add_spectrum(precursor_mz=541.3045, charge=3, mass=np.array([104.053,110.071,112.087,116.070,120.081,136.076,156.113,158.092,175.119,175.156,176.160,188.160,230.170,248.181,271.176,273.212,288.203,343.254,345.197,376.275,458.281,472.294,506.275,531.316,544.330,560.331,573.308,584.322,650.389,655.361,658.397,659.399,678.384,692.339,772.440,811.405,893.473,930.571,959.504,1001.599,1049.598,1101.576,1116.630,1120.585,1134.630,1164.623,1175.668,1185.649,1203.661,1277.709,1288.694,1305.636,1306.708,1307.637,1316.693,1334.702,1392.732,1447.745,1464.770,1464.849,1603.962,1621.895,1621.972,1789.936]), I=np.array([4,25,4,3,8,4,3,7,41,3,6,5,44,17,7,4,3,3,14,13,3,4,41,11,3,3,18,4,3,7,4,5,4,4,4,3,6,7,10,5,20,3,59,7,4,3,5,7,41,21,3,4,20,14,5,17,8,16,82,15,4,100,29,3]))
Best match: [+229.1629]-DLDK[+229.1629]ADSMIR
Estimated confidence: 99%
Other possibilities: -
Calculated mass: 1620.8911 Da; Mass error: +0.4 ppm; Matched intensity: 59%; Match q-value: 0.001; Observed mass: 1620.892 Da; Residues whose order the peaks leave open: none
Labelled peaks: 175.119 -> y1 +R; 288.203 -> y2 +I; 506.275 -> y4 +SM; 692.339 -> y6 +AD; 1049.598 -> y7 +K[+229.1629]; 1164.623 -> y8 +D; 1277.709 -> y9 +L; 345.197 -> b1 +[+229.1629]-D; 458.281 -> b2 +L; 573.308 -> b3 +D; 930.571 -> b4 +K[+229.1629]; 1001.599 -> b5 +A; 1116.630 -> b6 +D; 1203.661 -> b7 +S; 1334.702 -> b8 +M; 158.092 -> y1-NH3; 271.176 -> y2-NH3; 1185.649 -> b7-H2O; 1316.693 -> b8-H2O; 1175.668 -> a7; 1306.708 -> a8; 1621.895 -> precursor; 544.330 -> int(DK[+229.1629]A); 104.053 -> Imm-M; 112.087 -> Imm-R-NH3; 230.170 -> intact tag

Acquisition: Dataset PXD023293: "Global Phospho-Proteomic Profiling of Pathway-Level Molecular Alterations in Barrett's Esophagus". Sample source (organism): Homo sapiens. Proteins were cut into peptides with trypsin. Measured on Q Exactive HF-X. Where isotope peaks gave a fragment's charge, it was converted to its singly charged m/z.